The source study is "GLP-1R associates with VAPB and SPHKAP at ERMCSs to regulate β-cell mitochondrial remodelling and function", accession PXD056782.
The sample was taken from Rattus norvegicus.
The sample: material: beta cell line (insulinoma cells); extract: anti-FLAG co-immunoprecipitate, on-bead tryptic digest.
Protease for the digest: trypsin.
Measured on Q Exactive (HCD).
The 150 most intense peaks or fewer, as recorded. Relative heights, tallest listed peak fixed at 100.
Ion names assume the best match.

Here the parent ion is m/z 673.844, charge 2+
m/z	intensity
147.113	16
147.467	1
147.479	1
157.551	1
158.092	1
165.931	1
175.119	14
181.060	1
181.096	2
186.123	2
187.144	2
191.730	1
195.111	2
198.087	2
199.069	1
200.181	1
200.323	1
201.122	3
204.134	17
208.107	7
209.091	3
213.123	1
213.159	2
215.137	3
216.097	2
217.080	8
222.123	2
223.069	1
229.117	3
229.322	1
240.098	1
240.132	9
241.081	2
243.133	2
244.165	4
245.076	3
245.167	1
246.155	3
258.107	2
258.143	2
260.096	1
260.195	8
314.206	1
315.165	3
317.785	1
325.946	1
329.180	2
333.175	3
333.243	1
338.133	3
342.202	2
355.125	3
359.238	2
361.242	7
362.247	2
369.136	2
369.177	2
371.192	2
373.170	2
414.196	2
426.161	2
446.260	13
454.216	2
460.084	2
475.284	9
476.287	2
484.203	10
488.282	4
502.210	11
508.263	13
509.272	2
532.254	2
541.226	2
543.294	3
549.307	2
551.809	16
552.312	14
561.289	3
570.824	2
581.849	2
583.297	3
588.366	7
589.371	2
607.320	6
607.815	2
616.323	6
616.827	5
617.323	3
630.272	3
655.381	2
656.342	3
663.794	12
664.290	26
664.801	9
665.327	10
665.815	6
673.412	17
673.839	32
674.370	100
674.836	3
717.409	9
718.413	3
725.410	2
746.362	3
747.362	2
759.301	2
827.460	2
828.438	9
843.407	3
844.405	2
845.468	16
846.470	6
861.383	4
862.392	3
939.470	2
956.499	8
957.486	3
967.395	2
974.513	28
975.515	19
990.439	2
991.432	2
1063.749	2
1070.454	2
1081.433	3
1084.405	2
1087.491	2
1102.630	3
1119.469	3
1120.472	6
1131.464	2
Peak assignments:
- 673.84: parent++
- 974.51: y8
- 975.52: y8 isotope
- 845.47: y7
- 551.81: y9++
- 147.11: y1
- 552.31: y9++ isotope
- 502.21: b4
- 484.20: b4-H2O
- 665.33: parent-NH3++
- 475.28: y4
- 828.44: y7-NH3
- 240.13: int(EK-H2O)
- 717.41: y6
- 217.08: a2
- 956.50: y8-H2O
- 260.20: y2
- 361.24: y3
- 588.37: y5
- 616.32: y10++
- 607.32: y10-H2O++
- 846.47: y7 isotope
- 616.83: y10++ isotope
- 630.27: b5
- 543.29: y9-NH3++
- 957.49: y8-NH3
- 245.08: b2
- 718.41: y6 isotope
- 215.14: int(TL)
- 1102.63: y9
- 258.14: int(EK)
- 373.17: b3
- 243.13: int(EL)
- 329.18: int(LNT)
- 759.30: b6
- 371.19: int(QEL)
- 589.37: y5 isotope
- 216.10: int(NT)
- 827.46: y7-H2O
- 476.29: y4 isotope
- 1087.49: b9
- 258.11: int(EQ)
- 1070.45: b9-NH3
- 362.25: y3 isotope
- 187.14: int(TL-CO)
- 198.09: int(NT-H2O)
- 240.10: int(EQ-H2O)
ID: DEKEQELNTLK (confidence 99%)
Modified residues: none; Calculated mass: 1345.6725 Da; Neutral mass: 1345.673 Da